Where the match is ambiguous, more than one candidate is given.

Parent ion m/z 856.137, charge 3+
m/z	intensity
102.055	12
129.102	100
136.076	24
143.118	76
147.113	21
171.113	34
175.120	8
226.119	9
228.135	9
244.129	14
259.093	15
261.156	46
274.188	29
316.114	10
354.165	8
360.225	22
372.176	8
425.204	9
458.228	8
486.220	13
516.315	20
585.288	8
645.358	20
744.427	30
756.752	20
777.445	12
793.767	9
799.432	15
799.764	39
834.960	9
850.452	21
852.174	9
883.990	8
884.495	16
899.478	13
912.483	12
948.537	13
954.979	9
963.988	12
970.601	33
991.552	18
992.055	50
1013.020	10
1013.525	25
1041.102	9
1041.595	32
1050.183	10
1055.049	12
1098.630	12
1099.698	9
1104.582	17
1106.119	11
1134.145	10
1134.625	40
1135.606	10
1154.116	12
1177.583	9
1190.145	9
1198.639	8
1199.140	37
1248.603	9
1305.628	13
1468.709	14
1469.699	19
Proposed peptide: GIEGEVSKVDYAGYKIIVEGVVNK
Conf.: firm
Also possible: none in contention
Bonds covered: 16 of 23
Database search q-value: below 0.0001
Observed mass: 2565.389 Da
Order taken from the database: G1-I2, E3-E5, S7-K8, D10-Y11, G20-V21
Annotated peaks:
| m/z | ion |
|---|---|
| 102.055 | imm E |
| 129.102 | y(1)-18 |
| 136.076 | imm Y |
| 143.118 | a(2) |
| 147.113 | y(1) |
| 171.113 | b(2) |
| 244.129 | y(2)-17 |
| 261.156 | y(2) |
| 316.114 | internal EGE |
| 360.225 | y(3) |
| 458.228 | a(5) |
| 486.220 | b(5) |
| 516.315 | y(5) |
| 585.288 | b(6) |
| 645.358 | y(6) |
| 744.427 | y(7) |
| 799.432 | y(22)^3 |
| 799.764 | y(22)^3 iso1 |
| 850.452 | precursor-17^3 |
| 883.990 | y(16)^2 |
| 884.495 | y(16)^2 iso1 |
| 899.478 | b(9) |
| 970.601 | y(9) |
| 991.552 | y(18)^2 |
| 1177.583 | b(11) |
| 1198.639 | y(22)^2 |
| 1248.603 | b(12) |
| 1305.628 | b(13) |
| 1468.709 | b(14) |

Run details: The study's record names Nitratidesulfovibrio vulgaris str. Hildenborough and Methanococcus maripaludis S2. Conditions of this sample: treatment: monoculture; material: whole cells; medium: CCMA medium, anaerobic, 37 °C; time: stationary phase. Peptides were produced with trypsin as the protease. Instrument: Orbitrap Exploris 480 (fragmentation by HCD).